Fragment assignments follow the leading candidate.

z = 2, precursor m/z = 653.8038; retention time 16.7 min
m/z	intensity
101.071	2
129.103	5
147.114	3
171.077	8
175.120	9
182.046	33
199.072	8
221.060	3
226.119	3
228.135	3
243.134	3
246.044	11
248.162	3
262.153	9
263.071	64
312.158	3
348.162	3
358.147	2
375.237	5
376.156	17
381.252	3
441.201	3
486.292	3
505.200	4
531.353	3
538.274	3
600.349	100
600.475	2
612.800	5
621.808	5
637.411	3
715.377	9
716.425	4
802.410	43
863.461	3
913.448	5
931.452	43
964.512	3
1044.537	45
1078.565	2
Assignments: 101.071 immonium Q | 175.120 y1 | 199.072 b2-CH4SO | 226.119 int PQ | 243.134 int LE | 262.153 y2 | 263.071 b2 | 312.158 b3-CH4SO | 348.162 a3 | 358.147 b3-H2O | 375.237 y3 | 376.156 b3 | 441.201 b4-CH4SO | 505.200 b4 | 600.349 y5 | 621.808 precursor-CH4SO++ | 715.377 y6 | 802.410 y7 | 913.448 y8-H2O | 931.452 y8 | 1044.537 y9
Sequence: DM(ox)LESDPQISR
ID confidence: near certain, 99%
Modified residues: oxidation on M2; Monoisotopic mass: 1305.5871 Da; Precursor mass error: +4.6 ppm; Protein match: Disulfide reductase (C3Y92_00565, A0A4P6HJ47); Order taken from the database: D1-M2, P7-Q8

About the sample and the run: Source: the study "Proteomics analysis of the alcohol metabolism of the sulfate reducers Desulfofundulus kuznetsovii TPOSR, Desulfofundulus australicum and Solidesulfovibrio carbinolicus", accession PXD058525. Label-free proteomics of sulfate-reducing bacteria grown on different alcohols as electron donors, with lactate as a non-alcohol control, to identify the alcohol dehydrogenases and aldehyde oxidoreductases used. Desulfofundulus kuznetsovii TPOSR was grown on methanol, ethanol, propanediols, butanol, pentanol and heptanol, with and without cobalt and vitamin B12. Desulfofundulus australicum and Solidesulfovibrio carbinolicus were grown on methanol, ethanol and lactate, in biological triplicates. Sample details: material: cells; genotype: wild type; treatment: electron donor: methanol; dose: 20 mM; medium: sulfate basal medium with cobalt and vitamin B12; time: mid-exponential phase. The protease here was trypsin. Mass spectrometer Orbitrap Exploris 480, fragmentation HCD.